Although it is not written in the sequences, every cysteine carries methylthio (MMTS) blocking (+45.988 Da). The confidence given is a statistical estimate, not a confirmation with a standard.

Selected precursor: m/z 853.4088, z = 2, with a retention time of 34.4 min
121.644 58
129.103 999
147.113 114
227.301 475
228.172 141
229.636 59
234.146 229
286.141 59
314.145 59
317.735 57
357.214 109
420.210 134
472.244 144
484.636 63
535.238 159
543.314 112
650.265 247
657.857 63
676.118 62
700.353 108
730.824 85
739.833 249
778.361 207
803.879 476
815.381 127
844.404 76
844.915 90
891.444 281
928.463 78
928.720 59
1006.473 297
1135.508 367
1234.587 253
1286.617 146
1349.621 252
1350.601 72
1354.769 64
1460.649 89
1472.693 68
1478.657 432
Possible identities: {"VKEDVEDIKDDGESK": "confident"}
PTMs: none
Formula: C70H116N18O31
Calculated mass: 1704.8054 Da
Precursor mass error: -1.4 ppm
Share of listed intensity explained: 81%
Bond coverage: 13 of 14
Ion assignments: y1-H2O at 129.103, y1 at 147.113, b2 at 228.172, y2 at 234.146, b3 at 357.214, y4 at 420.210, b4 at 472.244, y5 at 535.238, y6 at 650.265, b6 at 700.353, y13-H2O(2+) at 730.824, y13(2+) at 739.833, y7 at 778.361, y14(2+) at 803.879, b7 at 815.381, p-H2O(2+) at 844.404, y8 at 891.444, b8 at 928.463, y9 at 1006.473, y10 at 1135.508, y11 at 1234.587, b11 at 1286.617, y12 at 1349.621, y13-H2O at 1460.649, b13 at 1472.693, y13 at 1478.657

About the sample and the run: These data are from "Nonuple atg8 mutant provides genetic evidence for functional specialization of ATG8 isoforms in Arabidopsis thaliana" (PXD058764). Sample species: Arabidopsis thaliana. Conditions of this sample: strain: Col-0; material: seedlings, 7-day-old; extract: streptavidin pull-down of biotinylated proteins, on-bead trypsin digest. Proteolytic enzyme: trypsin. MS/MS on Orbitrap Exploris 480, fragmentation by HCD.